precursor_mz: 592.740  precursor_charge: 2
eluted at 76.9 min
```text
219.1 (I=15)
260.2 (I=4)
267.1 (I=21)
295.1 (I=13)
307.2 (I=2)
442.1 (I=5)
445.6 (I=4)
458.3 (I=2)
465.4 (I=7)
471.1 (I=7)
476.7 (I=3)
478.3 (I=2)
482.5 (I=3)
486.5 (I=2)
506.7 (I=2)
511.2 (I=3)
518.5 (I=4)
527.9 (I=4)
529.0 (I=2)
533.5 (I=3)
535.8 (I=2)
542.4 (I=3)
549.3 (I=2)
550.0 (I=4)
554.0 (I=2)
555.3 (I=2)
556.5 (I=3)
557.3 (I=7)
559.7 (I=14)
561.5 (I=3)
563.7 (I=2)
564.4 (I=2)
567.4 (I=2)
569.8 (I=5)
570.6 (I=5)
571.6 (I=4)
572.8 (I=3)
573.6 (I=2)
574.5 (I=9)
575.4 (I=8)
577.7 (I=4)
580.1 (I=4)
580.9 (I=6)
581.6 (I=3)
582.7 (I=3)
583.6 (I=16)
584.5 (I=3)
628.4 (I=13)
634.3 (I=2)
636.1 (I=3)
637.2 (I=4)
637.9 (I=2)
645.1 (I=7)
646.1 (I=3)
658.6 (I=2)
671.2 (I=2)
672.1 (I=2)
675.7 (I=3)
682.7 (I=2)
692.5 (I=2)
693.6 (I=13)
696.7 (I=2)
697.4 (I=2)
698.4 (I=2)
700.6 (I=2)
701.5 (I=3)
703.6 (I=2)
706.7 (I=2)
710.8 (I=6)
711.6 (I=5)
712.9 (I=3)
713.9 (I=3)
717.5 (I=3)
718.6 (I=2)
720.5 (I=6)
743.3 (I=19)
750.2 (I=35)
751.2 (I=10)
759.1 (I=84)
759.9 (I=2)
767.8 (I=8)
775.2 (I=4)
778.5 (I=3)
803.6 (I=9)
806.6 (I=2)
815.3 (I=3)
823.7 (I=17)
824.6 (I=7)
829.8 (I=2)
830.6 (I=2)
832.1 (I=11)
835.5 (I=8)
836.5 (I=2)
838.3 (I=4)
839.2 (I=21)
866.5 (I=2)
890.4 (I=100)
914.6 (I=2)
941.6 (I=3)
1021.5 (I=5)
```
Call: YMFDYSAC(+57.02)K (secure, 99%)
Modifications: carbamidomethylation on C8
Formula: C53H73N11O16S2
Calculated mass: 1183.4678 Da
Bond coverage: 6 of 8
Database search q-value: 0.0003
Taxon: Staphylococcus aureus
Annotated peaks:
ion	m/z
a2	267.1
b2	295.1
y2	307.2
y4	465.4
b4	557.3
precursor-H2O^2+	583.6
y5	628.4
y6	743.3
y7	890.4
y8	1021.5

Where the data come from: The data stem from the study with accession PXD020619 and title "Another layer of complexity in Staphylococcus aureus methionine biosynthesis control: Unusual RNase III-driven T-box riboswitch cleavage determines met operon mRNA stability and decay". This one is from Staphylococcus aureus subsp. aureus str. Newman. Cleaved with trypsin. The fragmentation method was CID. Fragment tolerance: 0.5 m/z.